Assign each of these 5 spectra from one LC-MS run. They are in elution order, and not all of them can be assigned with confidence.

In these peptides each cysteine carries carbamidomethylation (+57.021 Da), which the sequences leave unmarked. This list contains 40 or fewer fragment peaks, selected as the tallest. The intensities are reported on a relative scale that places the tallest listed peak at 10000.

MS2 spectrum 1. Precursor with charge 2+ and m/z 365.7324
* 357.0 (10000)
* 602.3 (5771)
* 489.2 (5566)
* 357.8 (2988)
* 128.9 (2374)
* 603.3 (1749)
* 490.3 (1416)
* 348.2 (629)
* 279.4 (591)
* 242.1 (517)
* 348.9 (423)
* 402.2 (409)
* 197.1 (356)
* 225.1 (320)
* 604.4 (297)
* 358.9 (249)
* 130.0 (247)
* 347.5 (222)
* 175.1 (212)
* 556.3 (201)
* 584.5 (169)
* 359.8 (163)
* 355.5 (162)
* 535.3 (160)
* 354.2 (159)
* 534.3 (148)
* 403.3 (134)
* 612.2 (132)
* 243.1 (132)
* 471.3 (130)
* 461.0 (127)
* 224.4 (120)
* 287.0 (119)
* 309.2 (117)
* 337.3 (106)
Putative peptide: KLSGGIR [60%]; else KLIGGSR [10%]
More than one sequence is compatible with the scan.
Ion assignments for the leading candidate:
  175.1 y1
  402.2 y4
  489.2 y5
  602.3 y6
  242.1 b2
  556.3 b6
  225.1 b2-NH3
  357.0 precursor-H2O 2+
  403.3 y4 isotope
  490.3 y5 isotope
  603.3 y6 isotope

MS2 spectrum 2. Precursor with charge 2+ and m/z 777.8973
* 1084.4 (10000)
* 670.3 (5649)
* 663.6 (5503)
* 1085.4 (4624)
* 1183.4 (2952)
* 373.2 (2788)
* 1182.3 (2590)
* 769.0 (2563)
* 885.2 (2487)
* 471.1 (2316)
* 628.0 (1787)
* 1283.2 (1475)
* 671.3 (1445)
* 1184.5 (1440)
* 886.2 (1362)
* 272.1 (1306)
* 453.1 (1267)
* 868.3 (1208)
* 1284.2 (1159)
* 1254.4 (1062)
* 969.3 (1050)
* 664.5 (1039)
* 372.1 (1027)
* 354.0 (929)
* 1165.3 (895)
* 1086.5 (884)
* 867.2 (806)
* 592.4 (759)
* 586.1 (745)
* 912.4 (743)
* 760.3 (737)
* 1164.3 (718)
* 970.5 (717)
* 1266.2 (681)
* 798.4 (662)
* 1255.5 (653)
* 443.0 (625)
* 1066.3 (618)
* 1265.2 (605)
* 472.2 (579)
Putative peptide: no peptide assigned

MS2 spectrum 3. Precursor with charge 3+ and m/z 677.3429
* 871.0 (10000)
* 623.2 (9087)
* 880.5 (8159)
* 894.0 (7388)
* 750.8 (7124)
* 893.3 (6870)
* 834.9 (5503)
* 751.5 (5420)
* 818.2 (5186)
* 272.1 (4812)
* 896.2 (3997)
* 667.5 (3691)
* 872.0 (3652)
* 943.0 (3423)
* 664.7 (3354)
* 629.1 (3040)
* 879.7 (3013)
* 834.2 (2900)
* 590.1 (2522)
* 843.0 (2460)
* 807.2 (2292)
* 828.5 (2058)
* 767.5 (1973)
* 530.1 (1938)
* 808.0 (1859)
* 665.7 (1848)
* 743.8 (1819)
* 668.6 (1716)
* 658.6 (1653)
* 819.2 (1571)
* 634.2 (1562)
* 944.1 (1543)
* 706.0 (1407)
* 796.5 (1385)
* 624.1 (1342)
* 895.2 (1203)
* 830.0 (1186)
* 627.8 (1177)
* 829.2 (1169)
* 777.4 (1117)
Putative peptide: MLTAIGQPELVDTHHDPR [90%]
Ion assignments:
  272.1 y2
  658.6 y11 2+
  750.8 y13 2+
  807.2 y14 2+
  843.0 y15 2+
  893.3 y16 2+
  879.7 b16 2+

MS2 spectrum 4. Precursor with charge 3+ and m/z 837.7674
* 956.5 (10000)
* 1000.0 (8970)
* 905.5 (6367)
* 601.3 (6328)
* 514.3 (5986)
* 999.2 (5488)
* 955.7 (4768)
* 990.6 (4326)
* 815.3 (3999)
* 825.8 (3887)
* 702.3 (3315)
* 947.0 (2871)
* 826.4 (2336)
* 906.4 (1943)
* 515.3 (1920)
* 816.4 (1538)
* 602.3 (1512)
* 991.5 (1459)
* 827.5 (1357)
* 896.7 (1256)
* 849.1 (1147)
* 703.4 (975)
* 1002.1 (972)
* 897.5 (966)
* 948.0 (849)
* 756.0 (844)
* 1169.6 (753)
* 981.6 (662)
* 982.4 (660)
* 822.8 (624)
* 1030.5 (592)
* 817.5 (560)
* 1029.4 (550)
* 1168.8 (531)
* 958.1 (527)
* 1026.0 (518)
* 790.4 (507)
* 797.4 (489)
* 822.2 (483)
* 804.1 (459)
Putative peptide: TNYSNPPTHGGTIVASVLTSPELR [90%]
Ion assignments:
  514.3 y4
  601.3 y5
  702.3 y6
  815.3 y7
  804.1 y23 3+
  756.0 b15 2+
  849.1 b17 2+
  905.5 b18 2+
  955.7 b19 2+
  999.2 b20 2+
  797.4 y7-H2O
  790.4 b16-H2O 2+
  947.0 b19-H2O 2+
  990.6 b20-H2O 2+
  896.7 b18-H2O 2+ or y8-H2O
  515.3 y4 isotope
  602.3 y5 isotope
  703.4 y6 isotope
  816.4 y7 isotope

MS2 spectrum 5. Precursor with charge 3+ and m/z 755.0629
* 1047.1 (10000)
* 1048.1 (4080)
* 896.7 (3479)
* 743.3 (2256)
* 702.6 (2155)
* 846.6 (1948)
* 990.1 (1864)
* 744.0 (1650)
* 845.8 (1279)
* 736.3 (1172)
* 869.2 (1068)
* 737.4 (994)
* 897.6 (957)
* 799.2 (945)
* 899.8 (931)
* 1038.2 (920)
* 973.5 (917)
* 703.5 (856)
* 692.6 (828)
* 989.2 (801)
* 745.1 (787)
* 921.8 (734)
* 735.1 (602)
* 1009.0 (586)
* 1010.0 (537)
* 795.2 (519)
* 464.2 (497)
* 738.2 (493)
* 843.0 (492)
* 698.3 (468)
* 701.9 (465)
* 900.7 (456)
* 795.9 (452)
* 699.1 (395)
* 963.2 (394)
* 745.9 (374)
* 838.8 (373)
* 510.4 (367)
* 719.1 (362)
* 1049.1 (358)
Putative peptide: AVDWTTALEYVANGLNEIKR [90%]
Ion assignments:
  845.8 y15 2+
  896.7 y16 2+
  1047.1 y18 2+
  1038.2 y18-H2O 2+

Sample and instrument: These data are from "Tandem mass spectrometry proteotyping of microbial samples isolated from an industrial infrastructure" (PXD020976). Digest: trypsin. Which instrument? LTQ Orbitrap. Fragment masses are of low resolution, good to about 0.5 m/z.